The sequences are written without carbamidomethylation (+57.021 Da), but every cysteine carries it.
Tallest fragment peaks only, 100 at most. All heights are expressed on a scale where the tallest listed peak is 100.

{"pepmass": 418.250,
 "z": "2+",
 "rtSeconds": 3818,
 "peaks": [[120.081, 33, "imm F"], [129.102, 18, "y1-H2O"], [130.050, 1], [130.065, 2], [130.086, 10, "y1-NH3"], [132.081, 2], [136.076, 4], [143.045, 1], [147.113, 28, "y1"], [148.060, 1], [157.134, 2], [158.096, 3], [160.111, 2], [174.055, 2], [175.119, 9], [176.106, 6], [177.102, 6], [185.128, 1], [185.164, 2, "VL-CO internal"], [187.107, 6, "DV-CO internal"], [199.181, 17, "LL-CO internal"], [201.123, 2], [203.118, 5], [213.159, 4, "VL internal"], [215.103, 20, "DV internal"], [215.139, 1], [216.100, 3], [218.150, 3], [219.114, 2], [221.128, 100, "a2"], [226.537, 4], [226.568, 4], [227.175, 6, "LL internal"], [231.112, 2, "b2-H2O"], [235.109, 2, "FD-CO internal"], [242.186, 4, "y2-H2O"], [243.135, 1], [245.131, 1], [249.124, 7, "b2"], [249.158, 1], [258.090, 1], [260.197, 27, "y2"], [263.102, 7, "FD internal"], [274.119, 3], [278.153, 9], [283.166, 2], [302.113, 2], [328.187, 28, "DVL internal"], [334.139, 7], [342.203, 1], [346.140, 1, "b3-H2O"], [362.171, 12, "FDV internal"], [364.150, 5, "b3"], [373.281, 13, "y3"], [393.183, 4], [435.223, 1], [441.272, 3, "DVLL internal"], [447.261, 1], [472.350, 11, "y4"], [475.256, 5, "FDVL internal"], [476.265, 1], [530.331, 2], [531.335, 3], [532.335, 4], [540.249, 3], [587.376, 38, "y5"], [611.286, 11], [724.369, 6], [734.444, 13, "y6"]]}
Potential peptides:
- TFDVLLK (99%)
Mods: none | Formula: C40H66N8O11 | Theoretical neutral mass: 834.4851 Da | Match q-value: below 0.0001 | Observed mass: 834.485 Da | Specificity: one end was not made by the enzyme | Residues whose order the peaks leave open: none

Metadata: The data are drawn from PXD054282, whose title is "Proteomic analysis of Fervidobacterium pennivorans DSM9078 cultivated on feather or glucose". Sample organism: Fervidobacterium pennivorans DSM 9078. Proteins were subjected to digestion with trypsin. Instrument for these spectra: Orbitrap Exploris 480.